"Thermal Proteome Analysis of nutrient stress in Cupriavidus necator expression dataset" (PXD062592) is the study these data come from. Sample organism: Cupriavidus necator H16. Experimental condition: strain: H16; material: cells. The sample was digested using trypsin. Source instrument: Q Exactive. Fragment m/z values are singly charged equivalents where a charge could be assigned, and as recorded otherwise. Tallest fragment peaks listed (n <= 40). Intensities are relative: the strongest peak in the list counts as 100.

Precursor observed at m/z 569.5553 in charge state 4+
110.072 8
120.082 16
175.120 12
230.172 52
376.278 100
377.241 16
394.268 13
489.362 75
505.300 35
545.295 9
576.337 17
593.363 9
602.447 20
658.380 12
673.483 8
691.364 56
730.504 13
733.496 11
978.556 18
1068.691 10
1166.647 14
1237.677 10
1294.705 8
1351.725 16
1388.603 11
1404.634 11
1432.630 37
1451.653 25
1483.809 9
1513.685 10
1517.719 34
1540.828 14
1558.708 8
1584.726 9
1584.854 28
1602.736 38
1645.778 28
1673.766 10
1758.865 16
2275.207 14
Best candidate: none found